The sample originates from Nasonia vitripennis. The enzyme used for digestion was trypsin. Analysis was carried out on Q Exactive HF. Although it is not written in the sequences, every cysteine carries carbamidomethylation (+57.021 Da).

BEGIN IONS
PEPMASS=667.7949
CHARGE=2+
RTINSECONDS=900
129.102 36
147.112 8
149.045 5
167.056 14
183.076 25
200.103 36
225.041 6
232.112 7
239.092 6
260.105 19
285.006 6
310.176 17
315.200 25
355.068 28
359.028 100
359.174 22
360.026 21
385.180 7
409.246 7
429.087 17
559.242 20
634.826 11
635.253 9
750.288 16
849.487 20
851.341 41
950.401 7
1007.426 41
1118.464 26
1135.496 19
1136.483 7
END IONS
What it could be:
1) AQQGVTDCCPAK [99%]
PTMs: only the fixed ones
Monoisotopic mass: 1333.5755 Da
Precursor mass error: -0.2 ppm
Bonds covered: 8 of 11
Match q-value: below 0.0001
Peak labels: 129.102 = y1-H2O, 147.112 = y1, 183.076 = b2-NH3, 200.103 = b2, 315.200 = y3, 385.180 = b4, 559.242 = y10-H2O++, 635.253 = y5, 750.288 = y6, 851.341 = y7, 950.401 = y8, 1007.426 = y9, 1118.464 = y10-NH3, 1135.496 = y10